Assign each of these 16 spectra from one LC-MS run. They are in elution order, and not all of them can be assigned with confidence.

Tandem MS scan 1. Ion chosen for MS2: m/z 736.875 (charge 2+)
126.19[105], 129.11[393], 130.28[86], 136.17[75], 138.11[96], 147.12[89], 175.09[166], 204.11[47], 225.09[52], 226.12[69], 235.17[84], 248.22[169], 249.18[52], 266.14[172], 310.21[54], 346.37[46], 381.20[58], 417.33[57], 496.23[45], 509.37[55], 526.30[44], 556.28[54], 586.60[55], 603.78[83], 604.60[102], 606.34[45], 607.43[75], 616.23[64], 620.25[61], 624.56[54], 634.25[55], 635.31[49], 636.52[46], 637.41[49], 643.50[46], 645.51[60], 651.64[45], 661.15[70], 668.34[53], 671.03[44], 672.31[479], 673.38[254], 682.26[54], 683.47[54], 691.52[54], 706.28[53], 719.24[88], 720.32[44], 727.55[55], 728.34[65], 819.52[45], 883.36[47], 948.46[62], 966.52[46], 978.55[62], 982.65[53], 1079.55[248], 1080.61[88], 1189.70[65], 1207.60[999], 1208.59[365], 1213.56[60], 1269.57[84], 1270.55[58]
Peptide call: HKPQVSQQEELK + a sodium ion in place of a proton (+21.982 Da) (site open) (confidence 0.90)
Organism: Homo sapiens
Peak assignments: y(1)-H2O = 129.11; y(1) = 147.12; b(2)-H2O = 248.22; b(2) = 266.14; b(3)-NH3 = 346.37; y(10)++ = 604.60; y(5) = 668.34; y(7) = 883.36; y(8) = 982.65; y(10)-H2O = 1189.70; y(10) = 1207.60; y(10) 13C = 1208.59; b(10) = 1213.56

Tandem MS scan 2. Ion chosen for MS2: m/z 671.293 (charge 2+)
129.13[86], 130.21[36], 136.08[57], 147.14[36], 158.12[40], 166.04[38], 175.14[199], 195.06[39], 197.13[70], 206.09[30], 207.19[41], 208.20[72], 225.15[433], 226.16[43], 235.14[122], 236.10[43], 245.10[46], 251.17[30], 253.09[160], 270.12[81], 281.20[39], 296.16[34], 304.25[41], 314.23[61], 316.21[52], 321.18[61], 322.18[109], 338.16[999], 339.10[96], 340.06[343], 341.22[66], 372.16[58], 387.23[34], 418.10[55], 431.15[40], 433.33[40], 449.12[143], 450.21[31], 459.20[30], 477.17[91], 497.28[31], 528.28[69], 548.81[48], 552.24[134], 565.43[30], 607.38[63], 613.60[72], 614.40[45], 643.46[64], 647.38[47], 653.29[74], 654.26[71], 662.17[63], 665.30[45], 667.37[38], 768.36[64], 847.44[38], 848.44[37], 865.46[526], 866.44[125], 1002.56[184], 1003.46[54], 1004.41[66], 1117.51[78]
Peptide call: SHDHPTDVDYR (confidence 0.99)
Mods: none
Molecular formula: C56H80N18O21
Monoisotopic mass: 1340.5745 Da
Backbone bonds with an ion: 8 of 10
Organism: Homo sapiens
Peak assignments: Imm-Y = 136.08; y(1)-NH3 = 158.12; y(1) = 175.14; a(2) = 197.13; b(2)-H2O = 207.19; b(2) = 225.15; y(2)-NH3 = 321.18; b(3)-H2O = 322.18; y(2) = 338.16; b(3) = 340.06; y(7)++ = 433.33; a(4) = 449.12; b(4)-H2O = 459.20; b(4) = 477.17; y(4) = 552.24; y(5) = 667.37; y(6) = 768.36; y(7)-H2O = 847.44; y(7) = 865.46; y(7) 13C = 866.44; y(8) = 1002.56; y(8) 13C = 1003.46; b(9) = 1004.41; y(9) = 1117.51

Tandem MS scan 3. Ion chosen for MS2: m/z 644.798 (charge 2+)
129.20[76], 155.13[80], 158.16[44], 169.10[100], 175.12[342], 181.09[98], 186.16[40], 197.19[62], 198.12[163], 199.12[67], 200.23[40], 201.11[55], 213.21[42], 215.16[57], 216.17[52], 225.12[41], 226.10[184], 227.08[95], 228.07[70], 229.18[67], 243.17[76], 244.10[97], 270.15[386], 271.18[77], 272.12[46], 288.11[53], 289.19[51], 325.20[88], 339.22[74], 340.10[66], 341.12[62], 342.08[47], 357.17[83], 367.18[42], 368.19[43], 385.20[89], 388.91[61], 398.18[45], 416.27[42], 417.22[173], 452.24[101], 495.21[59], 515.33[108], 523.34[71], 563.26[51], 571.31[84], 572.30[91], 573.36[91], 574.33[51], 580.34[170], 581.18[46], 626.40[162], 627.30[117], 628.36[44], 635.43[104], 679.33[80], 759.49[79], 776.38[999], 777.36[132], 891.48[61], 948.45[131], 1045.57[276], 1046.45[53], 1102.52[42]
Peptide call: QDPGDPVQYNR (confidence 0.99)
Mods: none
Molecular formula: C54H81N17O20
Monoisotopic mass: 1287.5844 Da
Backbone bonds with an ion: 9 of 10
Organism: Homo sapiens
Peak assignments: y(1)-NH3 = 158.16; y(1) = 175.12; b(2)-H2O = 226.10; b(2) = 244.10; y(2) = 289.19; b(3) = 341.12; y(6)++ = 388.91; b(4) = 398.18; y(3) = 452.24; b(5)-H2O = 495.21; y(9)++ = 523.34; y(4)-NH3 = 563.26; y(4) = 580.34; y(4) 13C = 581.18; y(5) = 679.33; y(6) = 776.38; y(6) 13C = 777.36; y(7) = 891.48; y(8) = 948.45; y(9) = 1045.57; y(9) 13C = 1046.45

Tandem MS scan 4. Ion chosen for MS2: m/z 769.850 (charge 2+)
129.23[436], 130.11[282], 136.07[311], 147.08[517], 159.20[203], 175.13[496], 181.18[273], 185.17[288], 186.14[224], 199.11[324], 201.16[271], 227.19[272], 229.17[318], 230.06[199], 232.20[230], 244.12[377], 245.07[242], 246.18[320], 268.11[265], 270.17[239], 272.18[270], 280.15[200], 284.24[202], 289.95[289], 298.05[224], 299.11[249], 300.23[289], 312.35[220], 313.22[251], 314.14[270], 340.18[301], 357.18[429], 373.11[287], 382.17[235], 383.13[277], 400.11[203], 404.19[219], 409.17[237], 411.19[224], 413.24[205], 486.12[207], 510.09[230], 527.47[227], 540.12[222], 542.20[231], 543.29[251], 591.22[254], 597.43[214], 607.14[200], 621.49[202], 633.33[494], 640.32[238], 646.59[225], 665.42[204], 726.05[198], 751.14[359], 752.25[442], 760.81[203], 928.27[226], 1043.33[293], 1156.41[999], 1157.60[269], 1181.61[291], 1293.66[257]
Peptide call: IDESSLTGESDHVK with a sodium ion in place of a proton (+21.982 Da); the site is not settled (confidence 0.40)
Peak assignments: y(1)-H2O = 129.23; y(1) = 147.08; a(2) = 201.16; b(2) = 229.17; y(2) = 246.18; b(3)-H2O = 340.18; y(3) = 383.13; y(11)++ = 591.22; y(5) = 607.14; precursor-H2O++ = 760.81; b(11) = 1156.41; b(11) 13C = 1157.60; y(11) = 1181.61; b(12) or y(12)-NH3 = 1293.66

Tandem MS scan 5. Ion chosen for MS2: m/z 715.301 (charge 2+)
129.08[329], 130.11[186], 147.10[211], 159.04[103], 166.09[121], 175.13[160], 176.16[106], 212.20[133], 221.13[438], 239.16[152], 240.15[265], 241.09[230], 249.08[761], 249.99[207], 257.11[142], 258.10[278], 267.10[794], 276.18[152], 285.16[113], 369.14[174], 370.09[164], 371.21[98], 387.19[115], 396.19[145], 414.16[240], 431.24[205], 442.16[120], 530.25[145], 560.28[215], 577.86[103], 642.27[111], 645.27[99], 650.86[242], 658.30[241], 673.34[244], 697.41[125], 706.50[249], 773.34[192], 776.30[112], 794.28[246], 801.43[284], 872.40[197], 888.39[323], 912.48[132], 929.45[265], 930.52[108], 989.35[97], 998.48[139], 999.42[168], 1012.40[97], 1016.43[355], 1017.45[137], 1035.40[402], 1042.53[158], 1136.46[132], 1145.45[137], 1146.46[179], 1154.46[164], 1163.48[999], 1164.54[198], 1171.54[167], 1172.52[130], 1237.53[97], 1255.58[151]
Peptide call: none found

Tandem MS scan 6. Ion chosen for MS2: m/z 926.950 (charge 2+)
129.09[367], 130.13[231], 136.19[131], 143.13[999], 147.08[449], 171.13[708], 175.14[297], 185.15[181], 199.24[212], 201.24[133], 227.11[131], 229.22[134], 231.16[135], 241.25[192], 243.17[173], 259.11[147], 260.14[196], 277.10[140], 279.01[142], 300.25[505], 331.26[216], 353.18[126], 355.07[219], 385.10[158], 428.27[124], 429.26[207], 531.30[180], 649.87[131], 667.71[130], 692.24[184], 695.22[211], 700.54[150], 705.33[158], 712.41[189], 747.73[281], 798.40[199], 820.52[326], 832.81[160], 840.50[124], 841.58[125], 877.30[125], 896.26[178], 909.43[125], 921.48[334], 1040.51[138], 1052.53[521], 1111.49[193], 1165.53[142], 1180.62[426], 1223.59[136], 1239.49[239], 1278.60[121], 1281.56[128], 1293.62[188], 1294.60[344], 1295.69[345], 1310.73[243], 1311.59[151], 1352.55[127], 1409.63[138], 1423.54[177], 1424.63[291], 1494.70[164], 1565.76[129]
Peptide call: AVEEEDKMTPEQLAIK with a sodium ion in place of a proton (+21.982 Da) (unlocalised) (confidence 0.90)
Organism: Homo sapiens
Peak assignments: y(1)-H2O = 129.09; a(2) = 143.13; y(1) = 147.08; b(2) = 171.13; y(2)-NH3 = 243.17; y(2) = 260.14; b(3) = 300.25; y(3) = 331.26; b(4) = 429.26; b(12)++ or y(6)-H2O = 705.33; y(7) = 820.52; y(8) = 921.48; y(9) = 1052.53; y(10) = 1180.62; y(11)-NH3 = 1278.60; b(11) = 1281.56; y(11) = 1295.69; b(12) = 1409.63; y(12) = 1424.63; a(13) = 1494.70

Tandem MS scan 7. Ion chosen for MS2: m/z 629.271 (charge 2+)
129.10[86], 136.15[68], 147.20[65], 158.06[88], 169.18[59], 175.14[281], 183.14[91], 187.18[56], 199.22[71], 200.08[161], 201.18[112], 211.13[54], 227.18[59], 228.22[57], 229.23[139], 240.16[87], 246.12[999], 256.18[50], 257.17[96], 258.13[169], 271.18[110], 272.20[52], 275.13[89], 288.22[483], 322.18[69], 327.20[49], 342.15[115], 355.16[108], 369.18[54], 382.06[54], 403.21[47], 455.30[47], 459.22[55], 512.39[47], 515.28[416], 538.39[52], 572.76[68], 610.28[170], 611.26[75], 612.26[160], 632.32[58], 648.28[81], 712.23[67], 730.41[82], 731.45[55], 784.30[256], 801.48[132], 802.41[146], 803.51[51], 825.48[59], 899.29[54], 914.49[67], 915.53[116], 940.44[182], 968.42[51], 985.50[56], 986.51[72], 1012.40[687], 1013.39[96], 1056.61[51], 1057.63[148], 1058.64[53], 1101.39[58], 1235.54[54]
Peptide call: LDLMDEGTDAR with a sodium ion in place of a proton (+21.982 Da); the site is not settled (confidence 0.90)
Peak assignments: y(1)-NH3 = 158.06; y(1) = 175.14; b(2)-H2O = 211.13; b(2) = 229.23; y(2) = 246.12; b(3) = 342.15; b(4)-H2O = 455.30; y(9)++ = 515.28; y(10)++ = 572.76; b(5) = 610.28; b(5) 13C = 611.26; y(6) = 648.28; y(8)-NH3 = 899.29; b(9) = 1012.40; b(9) 13C = 1013.39

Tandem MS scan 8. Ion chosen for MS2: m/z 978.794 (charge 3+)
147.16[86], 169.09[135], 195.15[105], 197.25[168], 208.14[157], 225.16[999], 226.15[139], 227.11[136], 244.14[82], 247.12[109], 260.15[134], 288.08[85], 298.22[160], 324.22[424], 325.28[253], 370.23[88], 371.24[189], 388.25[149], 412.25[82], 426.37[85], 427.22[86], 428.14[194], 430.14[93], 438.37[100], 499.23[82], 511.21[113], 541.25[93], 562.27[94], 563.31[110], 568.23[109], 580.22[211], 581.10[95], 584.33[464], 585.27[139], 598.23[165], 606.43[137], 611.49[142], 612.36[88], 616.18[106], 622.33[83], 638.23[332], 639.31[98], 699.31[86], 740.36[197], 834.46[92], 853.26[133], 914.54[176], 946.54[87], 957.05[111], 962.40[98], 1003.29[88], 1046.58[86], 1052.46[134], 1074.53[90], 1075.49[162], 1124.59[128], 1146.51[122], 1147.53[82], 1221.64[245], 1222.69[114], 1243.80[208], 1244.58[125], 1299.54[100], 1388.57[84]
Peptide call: unassigned

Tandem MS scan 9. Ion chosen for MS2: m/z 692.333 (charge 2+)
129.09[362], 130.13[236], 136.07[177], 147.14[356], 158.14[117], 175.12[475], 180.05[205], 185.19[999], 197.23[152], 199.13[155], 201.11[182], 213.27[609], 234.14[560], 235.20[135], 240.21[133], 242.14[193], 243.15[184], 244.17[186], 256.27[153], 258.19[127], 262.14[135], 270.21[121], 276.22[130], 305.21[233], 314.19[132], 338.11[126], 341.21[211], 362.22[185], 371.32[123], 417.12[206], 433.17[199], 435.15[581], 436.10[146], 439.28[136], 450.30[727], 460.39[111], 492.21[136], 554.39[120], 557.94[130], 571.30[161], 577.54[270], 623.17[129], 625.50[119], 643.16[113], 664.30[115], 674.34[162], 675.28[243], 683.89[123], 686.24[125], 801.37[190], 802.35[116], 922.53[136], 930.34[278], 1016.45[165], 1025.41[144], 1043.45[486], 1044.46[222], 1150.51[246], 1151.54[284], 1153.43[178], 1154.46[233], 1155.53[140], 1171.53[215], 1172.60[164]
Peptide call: VLQLEDDSLDSK and a sodium ion in place of a proton (+21.982 Da), position not fixed by the fragments (confidence 0.90)
Organism: Homo sapiens
Peak assignments: y(1)-H2O = 129.09; y(1) = 147.14; a(2) = 185.19; b(2) = 213.27; y(2) = 234.14; b(3) = 341.21; y(6) = 664.30; y(7) = 801.37; y(7) 13C = 802.35; b(8) = 922.53; y(8) = 930.34; y(9)-H2O = 1025.41; y(9) = 1043.45; y(9) 13C = 1044.46; b(10) = 1150.51; y(10)-NH3 = 1154.46; y(10)-NH3 13C = 1155.53; y(10) = 1171.53; y(10) 13C = 1172.60

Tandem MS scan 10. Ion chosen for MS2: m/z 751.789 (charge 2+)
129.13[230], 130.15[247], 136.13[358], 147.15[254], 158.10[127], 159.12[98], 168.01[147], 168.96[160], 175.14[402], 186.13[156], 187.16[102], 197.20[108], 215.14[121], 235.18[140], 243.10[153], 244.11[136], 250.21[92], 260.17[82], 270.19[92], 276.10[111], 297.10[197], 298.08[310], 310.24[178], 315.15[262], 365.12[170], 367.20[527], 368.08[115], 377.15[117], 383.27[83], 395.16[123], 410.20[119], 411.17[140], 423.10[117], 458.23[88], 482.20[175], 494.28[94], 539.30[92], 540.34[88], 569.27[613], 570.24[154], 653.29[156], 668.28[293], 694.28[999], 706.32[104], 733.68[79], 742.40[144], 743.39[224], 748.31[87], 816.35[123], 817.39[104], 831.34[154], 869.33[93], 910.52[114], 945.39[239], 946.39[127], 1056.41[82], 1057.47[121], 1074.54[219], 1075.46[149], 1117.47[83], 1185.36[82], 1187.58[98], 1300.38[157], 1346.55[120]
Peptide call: none found

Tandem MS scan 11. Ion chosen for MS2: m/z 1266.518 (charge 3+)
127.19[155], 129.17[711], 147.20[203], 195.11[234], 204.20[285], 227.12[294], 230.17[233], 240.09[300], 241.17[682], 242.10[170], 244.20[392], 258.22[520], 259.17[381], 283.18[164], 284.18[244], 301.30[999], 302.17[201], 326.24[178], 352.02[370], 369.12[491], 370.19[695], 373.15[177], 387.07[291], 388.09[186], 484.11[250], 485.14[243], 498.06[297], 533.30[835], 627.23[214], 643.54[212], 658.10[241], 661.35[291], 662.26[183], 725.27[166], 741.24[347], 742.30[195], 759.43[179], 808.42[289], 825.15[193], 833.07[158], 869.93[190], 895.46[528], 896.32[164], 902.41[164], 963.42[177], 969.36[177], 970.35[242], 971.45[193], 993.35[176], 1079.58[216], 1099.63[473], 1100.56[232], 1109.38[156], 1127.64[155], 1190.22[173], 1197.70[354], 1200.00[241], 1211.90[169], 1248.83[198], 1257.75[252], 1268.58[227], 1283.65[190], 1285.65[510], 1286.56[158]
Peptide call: QEEEQDLDGEKGPSSEGPEEEDGEGFSFKYS(ph)PGK (confidence 0.70); alternatively QEEEQDLDGEKGPSSEGPEEEDGEGFS(ph)FKYSPGK (confidence 0.20)
Organism: Homo sapiens
Peak assignments (first sequence): y(1)-H2O = 129.17; y(1) = 147.20; y(2) = 204.20; a(2) = 230.17; b(2)-H2O = 240.09; b(2)-NH3 = 241.17; b(2) = 258.22; y(3)-H2O = 283.18; y(3) = 301.30; b(3)-NH3 or y(4)-H3PO4 = 370.19; y(5)-H3PO4 = 533.30; b(5)-NH3 = 627.23; y(12)-H3PO4++ = 643.54; y(6) = 759.43; y(8)-H3PO4 = 895.46; y(8)-H3PO4 13C = 896.32; y(20)-H3PO4++ = 1079.58; y(10)-H3PO4 = 1099.63; y(10)-H3PO4 13C = 1100.56; y(10) = 1197.70; b(11)-H2O = 1283.65; y(12)-H3PO4 = 1285.65; y(12)-H3PO4 13C = 1286.56

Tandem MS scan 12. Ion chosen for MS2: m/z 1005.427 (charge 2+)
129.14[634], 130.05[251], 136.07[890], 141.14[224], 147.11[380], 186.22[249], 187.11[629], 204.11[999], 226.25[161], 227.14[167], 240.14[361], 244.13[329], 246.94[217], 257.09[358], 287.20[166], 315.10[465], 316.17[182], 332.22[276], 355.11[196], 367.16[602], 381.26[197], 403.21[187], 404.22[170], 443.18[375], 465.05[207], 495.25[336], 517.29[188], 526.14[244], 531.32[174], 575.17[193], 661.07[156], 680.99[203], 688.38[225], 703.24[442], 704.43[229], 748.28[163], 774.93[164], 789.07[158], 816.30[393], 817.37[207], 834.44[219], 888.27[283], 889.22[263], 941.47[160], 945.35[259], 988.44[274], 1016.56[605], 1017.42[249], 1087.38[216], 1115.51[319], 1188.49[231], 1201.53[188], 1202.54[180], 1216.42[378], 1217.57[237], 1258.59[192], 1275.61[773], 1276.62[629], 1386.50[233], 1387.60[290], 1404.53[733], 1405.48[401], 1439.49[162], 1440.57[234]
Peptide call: ADQQYEC(cam)VAEIGEGAYGK + a sodium ion in place of a proton (+21.982 Da) (site open) (confidence 0.90)
Organism: Homo sapiens
Peak assignments: y(1)-H2O = 129.14; Imm-Y = 136.07; y(1) = 147.11; b(2) = 187.11; y(2) = 204.11; a(3) = 287.20; b(3) = 315.10; y(3) = 367.16; b(4) = 443.18; y(5) = 495.25; y(7) = 703.24; y(7) 13C = 704.43; y(8) = 816.30; y(8) 13C = 817.37; y(9) = 945.35; y(10) = 1016.56; y(10) 13C = 1017.42; y(11) = 1115.51; y(12)-NH3 = 1258.59; y(12) = 1275.61; y(12) 13C = 1276.62; y(13)-NH3 = 1387.60; y(13) = 1404.53; y(13) 13C = 1405.48

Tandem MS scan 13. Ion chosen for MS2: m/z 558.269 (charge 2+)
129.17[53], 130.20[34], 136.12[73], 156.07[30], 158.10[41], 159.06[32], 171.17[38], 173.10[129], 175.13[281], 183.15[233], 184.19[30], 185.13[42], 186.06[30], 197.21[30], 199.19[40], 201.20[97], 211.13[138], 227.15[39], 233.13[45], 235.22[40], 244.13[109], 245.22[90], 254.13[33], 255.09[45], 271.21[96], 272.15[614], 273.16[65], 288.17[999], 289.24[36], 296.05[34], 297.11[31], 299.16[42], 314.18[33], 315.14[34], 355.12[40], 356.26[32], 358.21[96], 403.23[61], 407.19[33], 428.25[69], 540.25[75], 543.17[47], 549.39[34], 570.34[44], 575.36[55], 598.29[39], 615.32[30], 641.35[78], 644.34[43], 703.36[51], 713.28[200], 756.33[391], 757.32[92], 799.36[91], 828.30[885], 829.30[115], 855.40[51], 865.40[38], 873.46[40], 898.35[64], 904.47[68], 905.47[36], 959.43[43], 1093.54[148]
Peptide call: SLVFEDDLR with a sodium ion in place of a proton (+21.982 Da); the site is not settled (confidence 0.90)
Organism: Homo sapiens
Peak assignments: y(1)-NH3 = 158.10; a(2) = 173.10; y(1) = 175.13; b(2)-H2O = 183.15; b(2) = 201.20; y(2)-NH3 = 271.21; a(3) = 272.15; y(2) = 288.17; y(3) = 403.23; b(5) = 598.29; b(6) = 713.28; y(6)-NH3 = 799.36; b(7) = 828.30; b(7) 13C = 829.30; y(7)-NH3 = 898.35

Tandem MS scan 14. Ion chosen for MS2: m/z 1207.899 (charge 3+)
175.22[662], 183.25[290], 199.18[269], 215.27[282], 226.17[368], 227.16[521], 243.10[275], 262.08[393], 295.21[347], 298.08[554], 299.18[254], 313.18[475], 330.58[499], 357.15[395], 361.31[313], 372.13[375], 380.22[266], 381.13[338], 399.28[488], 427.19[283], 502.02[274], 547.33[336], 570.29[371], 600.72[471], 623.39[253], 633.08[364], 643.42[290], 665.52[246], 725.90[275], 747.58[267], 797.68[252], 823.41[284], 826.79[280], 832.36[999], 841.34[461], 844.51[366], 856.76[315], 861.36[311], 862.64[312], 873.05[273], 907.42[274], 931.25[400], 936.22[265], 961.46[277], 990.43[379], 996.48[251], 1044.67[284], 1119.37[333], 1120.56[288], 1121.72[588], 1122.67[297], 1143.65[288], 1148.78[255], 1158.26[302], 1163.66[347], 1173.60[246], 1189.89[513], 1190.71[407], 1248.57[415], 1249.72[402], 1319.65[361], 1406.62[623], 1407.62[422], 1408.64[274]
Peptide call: IEEAPEATPQPSQPGPSSPISLSAEEENAEGEVSR at M+2 (confidence 0.98)
Mods: none
Molecular formula: C151H239N41O62
Monoisotopic mass: 3618.6809 Da
Backbone bonds with an ion: 16 of 34
Organism: Homo sapiens
Peak assignments: y(1) = 175.22; b(2) = 243.10; y(2) = 262.08; y(3) = 361.31; b(3) = 372.13; y(5) = 547.33; b(8)-H2O = 823.41; b(8) = 841.34; y(8) = 861.36; y(9) = 990.43; y(20)++ = 1044.67; y(10) = 1119.37; y(10) 13C = 1120.56; y(22)++ = 1121.72; b(11) = 1163.66; y(11) = 1248.57; y(11) 13C = 1249.72; y(12) = 1319.65; y(13) = 1406.62; y(13) 13C = 1407.62

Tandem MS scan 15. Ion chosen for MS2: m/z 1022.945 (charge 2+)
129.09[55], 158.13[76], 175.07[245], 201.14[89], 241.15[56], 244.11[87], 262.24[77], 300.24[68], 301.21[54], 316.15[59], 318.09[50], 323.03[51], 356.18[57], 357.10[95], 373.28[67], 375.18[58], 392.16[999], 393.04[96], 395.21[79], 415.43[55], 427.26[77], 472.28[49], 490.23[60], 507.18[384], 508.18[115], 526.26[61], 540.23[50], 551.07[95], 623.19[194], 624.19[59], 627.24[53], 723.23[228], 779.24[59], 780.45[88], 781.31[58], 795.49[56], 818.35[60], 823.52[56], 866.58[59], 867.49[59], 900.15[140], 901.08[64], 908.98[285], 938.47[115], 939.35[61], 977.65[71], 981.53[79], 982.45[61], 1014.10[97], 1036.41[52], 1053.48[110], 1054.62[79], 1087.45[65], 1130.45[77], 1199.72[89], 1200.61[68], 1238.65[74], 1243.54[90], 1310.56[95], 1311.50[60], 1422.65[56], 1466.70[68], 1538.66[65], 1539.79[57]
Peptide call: LDQEDALLGSYPVDDGC(cam)R, carrying a sodium ion in place of a proton (+21.982 Da) at an undetermined site (confidence 0.90)
Organism: Homo sapiens
Peak assignments: y(1)-NH3 = 158.13; y(1) = 175.07; a(2) = 201.14; y(2)-NH3 = 318.09; b(3) = 357.10; y(3)-NH3 = 375.18; y(3) = 392.16; y(3) 13C = 393.04; y(4) = 507.18; b(4) = 508.18; b(5) = 623.19; b(5) 13C = 624.19; a(7) = 779.24; y(7) = 818.35; y(16)-H2O++ = 900.15; y(16)++ = 908.98; y(8) = 981.53; y(8) 13C = 982.45; precursor-H2O++ = 1014.10; a(10) = 1036.41; y(11) = 1238.65; y(13) = 1422.65; b(14) = 1538.66; b(14) 13C = 1539.79

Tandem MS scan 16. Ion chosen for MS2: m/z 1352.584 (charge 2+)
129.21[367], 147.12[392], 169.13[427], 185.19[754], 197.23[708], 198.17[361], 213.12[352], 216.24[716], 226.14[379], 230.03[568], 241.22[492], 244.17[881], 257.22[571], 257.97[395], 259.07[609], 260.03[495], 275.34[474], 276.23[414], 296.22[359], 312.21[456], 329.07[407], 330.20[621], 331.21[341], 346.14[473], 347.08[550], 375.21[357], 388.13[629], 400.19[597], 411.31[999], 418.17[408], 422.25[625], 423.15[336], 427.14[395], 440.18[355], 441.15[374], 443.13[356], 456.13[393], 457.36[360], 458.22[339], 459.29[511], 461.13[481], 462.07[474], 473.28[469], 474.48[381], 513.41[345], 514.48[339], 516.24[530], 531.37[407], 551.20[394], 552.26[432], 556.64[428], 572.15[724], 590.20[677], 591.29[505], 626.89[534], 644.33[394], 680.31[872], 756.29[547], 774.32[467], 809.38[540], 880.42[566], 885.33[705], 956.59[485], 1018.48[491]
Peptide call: TTQSMQDFPVVDSEEEAEEEFQK at M+1 (confidence 0.90)
Mods: none
Molecular formula: C114H171N27O47S
Monoisotopic mass: 2702.1541 Da
Backbone bonds with an ion: 9 of 22
Organism: Homo sapiens
Peak assignments: y(1) = 147.12; y(2) = 275.34; b(4)-H2O = 400.19; b(4) = 418.17; y(3) = 422.25; y(4) = 551.20; y(5) = 680.31; b(7)-H2O = 774.32; y(6) = 809.38; y(7) = 880.42; y(16)++ = 956.59; b(9)-H2O = 1018.48

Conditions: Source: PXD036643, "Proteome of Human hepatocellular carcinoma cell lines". Organism(s): Homo sapiens. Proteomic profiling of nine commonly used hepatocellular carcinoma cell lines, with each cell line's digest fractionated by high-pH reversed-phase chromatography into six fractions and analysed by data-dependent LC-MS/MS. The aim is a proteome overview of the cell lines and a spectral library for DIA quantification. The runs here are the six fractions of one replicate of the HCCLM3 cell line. Sample conditions: run type: fraction series; strain: HCCLM3; material: cultured cells; health: hepatocellular carcinoma; medium: DMEM with 10% fetal bovine serum; extract: whole-cell lysate tryptic peptides, high-pH reversed-phase fractionated; fraction: 1. Protease for the digest: trypsin. The instrument was Q Exactive HF, and the fragmentation method was HCD. MS2 resolution: low (0.5 m/z tolerance).